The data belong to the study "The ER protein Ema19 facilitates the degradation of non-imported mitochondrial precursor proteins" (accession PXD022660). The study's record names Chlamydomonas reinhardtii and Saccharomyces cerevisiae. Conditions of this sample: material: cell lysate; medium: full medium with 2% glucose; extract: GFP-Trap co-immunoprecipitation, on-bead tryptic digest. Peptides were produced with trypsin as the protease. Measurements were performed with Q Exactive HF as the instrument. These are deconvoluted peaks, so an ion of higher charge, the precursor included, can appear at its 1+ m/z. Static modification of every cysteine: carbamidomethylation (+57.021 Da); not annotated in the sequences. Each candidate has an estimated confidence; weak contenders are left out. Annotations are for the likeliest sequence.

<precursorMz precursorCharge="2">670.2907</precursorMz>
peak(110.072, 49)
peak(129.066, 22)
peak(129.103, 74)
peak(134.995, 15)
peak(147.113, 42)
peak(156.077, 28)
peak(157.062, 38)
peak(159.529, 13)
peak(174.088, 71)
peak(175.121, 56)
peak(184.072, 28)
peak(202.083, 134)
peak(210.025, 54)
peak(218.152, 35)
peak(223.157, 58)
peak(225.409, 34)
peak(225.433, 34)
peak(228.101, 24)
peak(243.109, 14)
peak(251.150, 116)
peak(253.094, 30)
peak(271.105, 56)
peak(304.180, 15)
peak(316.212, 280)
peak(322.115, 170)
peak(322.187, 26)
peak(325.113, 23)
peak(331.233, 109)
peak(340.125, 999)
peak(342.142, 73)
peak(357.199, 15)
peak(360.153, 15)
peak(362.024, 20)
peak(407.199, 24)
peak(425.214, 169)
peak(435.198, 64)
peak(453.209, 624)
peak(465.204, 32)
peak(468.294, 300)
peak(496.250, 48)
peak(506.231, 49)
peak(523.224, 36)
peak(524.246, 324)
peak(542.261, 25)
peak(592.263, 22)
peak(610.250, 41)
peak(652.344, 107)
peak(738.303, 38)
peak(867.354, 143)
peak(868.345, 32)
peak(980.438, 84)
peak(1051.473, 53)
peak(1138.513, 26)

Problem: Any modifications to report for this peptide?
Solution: No, none.

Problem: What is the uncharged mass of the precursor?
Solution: It is 1338.567 Da, since (m/z − 1.00728) × 2 gives that value.

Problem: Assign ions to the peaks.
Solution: 147.113 = y1 +K, 523.224 = y4 +CSE, 610.250 = y5 +S, 738.303 = y6 +Q, 867.354 = y7 +E, 980.438 = y8 +I, 1051.473 = y9 +A, 1138.513 = y10 +S, 202.083 = b2 +NS, 360.153 = b4 +SA, 129.103 = y1-H2O, 184.072 = b2-H2O, 271.105 = b3-H2O, 342.142 = b4-H2O, 174.088 = a2

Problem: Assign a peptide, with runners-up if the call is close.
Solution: NSSAIEQSCSEK
Assignment confidence: 0.99
Runners-up: -

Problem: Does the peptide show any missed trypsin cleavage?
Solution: None were missed.